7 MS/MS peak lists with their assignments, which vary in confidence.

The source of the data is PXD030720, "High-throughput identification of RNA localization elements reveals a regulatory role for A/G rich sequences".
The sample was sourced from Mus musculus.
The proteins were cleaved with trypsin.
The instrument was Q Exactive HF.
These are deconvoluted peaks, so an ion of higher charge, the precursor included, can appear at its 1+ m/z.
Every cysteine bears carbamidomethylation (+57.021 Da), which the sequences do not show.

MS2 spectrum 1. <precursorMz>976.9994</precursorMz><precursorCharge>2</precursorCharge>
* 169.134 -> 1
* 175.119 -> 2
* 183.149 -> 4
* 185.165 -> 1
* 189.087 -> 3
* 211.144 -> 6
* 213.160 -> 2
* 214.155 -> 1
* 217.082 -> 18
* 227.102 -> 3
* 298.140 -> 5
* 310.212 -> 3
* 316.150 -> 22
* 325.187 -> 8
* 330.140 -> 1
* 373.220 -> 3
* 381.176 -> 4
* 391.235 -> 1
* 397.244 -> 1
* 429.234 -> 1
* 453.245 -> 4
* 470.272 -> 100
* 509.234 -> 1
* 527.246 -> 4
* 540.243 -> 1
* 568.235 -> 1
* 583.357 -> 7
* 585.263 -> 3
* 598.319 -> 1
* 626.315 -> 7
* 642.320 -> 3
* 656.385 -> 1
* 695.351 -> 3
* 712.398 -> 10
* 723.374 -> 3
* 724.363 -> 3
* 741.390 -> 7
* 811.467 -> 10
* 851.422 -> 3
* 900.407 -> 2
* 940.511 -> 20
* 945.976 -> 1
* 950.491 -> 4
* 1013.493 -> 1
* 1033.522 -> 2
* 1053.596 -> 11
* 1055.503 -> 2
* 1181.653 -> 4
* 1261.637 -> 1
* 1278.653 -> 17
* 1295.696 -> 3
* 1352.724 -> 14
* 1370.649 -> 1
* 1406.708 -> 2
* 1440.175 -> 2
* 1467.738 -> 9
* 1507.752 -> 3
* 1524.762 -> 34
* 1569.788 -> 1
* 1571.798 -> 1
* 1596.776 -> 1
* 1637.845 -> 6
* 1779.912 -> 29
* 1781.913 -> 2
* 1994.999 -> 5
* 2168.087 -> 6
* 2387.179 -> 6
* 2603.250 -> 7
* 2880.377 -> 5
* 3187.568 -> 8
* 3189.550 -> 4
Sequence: SEVIGDGNQIEVEIPPTR
Confidence in the match: near certain
Intensity explained: 64%
Ion assignments:
175.119 y1 +R
373.220 y3 +PT
470.272 y4 +P
583.357 y5 +I
712.398 y6 +E
811.467 y7 +V
940.511 y8 +E
1053.596 y9 +I
1181.653 y10 +Q
1295.696 y11 +N
1352.724 y12 +G
1467.738 y13 +D
1524.762 y14 +G
1637.845 y15 +I
217.082 b2 +SE
316.150 b3 +V
429.234 b4 +I
900.407 b9
1013.493 b10 +I
1370.649 b13 +EVE
453.245 y4-NH3
1507.752 y14-NH3
298.140 b3-H2O
189.087 a2
183.149 IP-CO internal
185.165 VI-CO internal
211.144 IP internal
213.160 VI internal

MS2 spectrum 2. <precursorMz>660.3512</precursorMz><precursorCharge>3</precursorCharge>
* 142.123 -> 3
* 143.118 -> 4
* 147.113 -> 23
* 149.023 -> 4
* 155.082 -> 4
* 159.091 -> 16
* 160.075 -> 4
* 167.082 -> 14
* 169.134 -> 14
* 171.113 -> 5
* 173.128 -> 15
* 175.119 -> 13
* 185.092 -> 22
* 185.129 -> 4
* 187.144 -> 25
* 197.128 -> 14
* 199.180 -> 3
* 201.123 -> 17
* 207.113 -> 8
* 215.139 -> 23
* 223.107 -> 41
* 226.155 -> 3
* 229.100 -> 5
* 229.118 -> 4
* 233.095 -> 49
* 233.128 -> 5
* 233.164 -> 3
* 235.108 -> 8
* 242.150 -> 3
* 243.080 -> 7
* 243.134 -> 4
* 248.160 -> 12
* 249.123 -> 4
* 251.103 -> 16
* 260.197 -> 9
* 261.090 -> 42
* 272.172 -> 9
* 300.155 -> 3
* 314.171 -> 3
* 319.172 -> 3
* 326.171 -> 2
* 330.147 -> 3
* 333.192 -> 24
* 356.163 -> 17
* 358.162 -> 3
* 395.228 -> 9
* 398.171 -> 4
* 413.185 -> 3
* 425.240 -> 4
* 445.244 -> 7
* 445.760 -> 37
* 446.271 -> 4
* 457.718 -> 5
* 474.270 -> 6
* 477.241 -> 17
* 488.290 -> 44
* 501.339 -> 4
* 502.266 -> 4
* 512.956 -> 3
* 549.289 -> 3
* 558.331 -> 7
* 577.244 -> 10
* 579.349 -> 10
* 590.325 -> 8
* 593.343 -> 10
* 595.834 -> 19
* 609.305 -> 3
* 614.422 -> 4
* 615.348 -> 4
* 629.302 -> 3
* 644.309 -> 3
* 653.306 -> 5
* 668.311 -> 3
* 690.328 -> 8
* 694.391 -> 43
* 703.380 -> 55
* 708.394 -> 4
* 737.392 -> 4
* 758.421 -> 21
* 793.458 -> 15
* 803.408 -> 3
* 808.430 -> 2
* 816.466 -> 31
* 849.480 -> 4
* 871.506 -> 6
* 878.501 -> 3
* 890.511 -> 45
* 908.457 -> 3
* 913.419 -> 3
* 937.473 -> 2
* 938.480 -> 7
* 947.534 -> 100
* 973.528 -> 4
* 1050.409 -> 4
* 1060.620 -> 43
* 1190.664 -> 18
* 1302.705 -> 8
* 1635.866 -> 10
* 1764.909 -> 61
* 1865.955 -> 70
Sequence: ITELRPFNNWEALFTK
Confidence in the match: near certain
Intensity explained: 21%
Ion assignments:
147.113 y1 +K
248.160 y2 +T
395.228 y3 +F
579.349 y5 +AL
708.394 y6 +E
1635.866 y13
1764.909 y14 +E
1865.955 y15 +T
215.139 b2 +IT
197.128 b2-H2O
326.171 b3-H2O
908.457 b15-NH3++
187.144 a2
314.171 EAL internal
159.091 W immonium

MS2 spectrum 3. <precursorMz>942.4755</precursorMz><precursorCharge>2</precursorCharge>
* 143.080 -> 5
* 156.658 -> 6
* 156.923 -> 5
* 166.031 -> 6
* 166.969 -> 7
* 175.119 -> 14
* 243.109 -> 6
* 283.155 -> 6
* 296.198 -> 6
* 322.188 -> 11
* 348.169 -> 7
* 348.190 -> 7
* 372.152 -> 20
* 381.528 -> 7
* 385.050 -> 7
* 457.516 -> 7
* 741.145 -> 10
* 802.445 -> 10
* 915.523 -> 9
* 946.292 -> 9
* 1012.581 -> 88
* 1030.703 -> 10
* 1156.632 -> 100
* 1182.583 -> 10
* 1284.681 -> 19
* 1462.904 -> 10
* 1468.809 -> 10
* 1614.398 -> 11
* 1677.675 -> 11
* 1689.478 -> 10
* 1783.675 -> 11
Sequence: VEQNEQGSPLSAEQLVR
Confidence in the match: very likely
Intensity explained: 59%
Ion assignments:
175.119 y1 +R
802.445 y7
915.523 y8 +L
1012.581 y9 +P
1156.632 y11 +GS
1284.681 y12 +Q
243.109 QN internal
372.152 EQN internal

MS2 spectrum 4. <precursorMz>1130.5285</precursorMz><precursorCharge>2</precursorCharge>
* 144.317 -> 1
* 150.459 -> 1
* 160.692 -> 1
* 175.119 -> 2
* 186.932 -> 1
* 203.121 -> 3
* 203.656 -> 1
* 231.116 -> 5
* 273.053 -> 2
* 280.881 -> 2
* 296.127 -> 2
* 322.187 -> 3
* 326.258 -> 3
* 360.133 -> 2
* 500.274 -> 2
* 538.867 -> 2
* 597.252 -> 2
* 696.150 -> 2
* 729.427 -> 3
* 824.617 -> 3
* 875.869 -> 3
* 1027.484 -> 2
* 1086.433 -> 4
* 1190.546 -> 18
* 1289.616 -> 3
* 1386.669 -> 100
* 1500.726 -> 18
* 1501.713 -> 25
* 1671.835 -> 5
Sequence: MVMNNGLNPVYNEESFVFR
Confidence in the match: very likely
Intensity explained: 63%
Ion assignments:
175.119 y1 +R
322.187 y2 +F
1027.484 y8
1190.546 y9 +Y
1289.616 y10 +V
1386.669 y11 +P
231.116 b2 +MV
203.121 a2
360.133 MNN internal

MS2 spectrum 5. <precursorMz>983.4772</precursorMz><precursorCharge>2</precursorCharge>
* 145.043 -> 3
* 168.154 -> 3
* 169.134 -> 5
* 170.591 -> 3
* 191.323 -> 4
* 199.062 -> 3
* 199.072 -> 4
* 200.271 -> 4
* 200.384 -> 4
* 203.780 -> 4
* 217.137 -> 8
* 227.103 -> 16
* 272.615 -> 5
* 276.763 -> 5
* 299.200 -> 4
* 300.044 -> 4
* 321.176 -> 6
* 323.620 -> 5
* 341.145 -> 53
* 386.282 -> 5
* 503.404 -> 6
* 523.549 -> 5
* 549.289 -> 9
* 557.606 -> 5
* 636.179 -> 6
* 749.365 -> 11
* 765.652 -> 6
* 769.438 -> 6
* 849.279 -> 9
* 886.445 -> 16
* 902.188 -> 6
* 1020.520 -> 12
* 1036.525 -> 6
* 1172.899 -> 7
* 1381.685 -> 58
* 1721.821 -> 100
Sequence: LMPENPTYGETAIEVSSK
Confidence in the match: very likely
Intensity explained: 63%
Ion assignments:
321.176 y3 +SSK
549.289 y5 +EV
1020.520 y10
1381.685 y13 +PTY
1721.821 y16 +PEN
217.137 a2
227.103 PE internal
341.145 PEN internal

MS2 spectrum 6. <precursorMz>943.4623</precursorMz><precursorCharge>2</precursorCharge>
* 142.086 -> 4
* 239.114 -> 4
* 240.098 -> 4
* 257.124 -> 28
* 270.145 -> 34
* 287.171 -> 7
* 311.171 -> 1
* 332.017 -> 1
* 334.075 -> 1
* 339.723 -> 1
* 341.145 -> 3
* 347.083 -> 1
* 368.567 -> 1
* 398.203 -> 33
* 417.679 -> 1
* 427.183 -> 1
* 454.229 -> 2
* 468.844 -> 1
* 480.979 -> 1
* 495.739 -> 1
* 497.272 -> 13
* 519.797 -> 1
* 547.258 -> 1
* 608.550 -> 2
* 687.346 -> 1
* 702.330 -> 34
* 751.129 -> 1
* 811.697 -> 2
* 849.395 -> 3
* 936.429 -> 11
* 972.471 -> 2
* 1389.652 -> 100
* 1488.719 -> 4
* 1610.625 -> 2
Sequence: (ac)-VQQVPENISFPAEEEK
Confidence in the match: very likely
Intensity explained: 87%
Ion assignments:
702.330 y6
849.395 y7 +F
936.429 y8 +S
1389.652 y12
1488.719 y13 +V
142.086 b1 +(ac)-V
270.145 b2 +Q
398.203 b3 +Q
497.272 b4 +V
257.124 QQ internal
341.145 PEN internal
427.183 PAEE internal
454.229 QVPE internal

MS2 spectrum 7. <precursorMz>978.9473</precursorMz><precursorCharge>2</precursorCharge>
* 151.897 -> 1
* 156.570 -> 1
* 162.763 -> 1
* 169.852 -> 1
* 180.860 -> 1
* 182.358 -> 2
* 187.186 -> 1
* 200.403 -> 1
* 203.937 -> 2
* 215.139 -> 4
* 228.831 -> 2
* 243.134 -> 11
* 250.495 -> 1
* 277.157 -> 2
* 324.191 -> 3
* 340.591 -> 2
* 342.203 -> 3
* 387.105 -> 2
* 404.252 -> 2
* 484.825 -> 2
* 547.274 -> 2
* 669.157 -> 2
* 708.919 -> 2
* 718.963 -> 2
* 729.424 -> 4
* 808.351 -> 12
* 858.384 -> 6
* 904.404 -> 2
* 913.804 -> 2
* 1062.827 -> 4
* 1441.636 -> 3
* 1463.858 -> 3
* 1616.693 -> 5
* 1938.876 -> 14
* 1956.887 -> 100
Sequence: ELVSSSSSGSDSDSEVEKK
Confidence in the match: toss-up
Ion assignments:
404.252 y3 +EKK
1441.636 y14
808.351 y16++ +SS
243.134 b2 +EL
342.203 b3 +V
324.191 b3-H2O
215.139 a2
1956.887 prec